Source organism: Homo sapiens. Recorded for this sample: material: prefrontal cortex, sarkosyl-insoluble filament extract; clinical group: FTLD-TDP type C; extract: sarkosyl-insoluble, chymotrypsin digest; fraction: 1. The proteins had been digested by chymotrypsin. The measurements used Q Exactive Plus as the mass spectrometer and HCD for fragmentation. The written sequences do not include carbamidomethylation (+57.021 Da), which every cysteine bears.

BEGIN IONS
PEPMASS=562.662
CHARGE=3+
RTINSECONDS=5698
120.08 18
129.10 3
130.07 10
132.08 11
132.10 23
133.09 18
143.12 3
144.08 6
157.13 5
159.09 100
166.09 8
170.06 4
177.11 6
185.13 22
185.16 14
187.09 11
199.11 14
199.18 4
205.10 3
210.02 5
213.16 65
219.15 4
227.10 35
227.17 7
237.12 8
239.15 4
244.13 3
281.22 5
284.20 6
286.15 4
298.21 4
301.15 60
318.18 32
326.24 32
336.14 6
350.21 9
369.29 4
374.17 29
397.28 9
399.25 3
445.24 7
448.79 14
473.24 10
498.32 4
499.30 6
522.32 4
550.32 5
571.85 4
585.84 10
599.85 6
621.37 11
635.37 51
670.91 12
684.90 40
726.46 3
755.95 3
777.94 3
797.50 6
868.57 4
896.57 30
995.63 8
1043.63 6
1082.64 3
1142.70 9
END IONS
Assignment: RVKDKVAVPEFVWL - very strong
Monoisotopic mass: 1684.9665 Da
Matched intensity: 43%
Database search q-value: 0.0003
Species: Homo sapiens
Assigned peaks: 120.08 [b2-NH3++], 132.10 [y1], 159.09 [imm. W], 239.15 [b2-NH3], 318.18 [y2], 374.17 [int(PEF)], 399.25 [b7++], 448.79 [b8++], 473.24 [int(VPEF)], 499.30 [b4], 635.37 [b11++], 684.90 [b12++], 726.46 [b6], 777.94 [b13++], 797.50 [b7], 868.57 [a8], 896.57 [b8]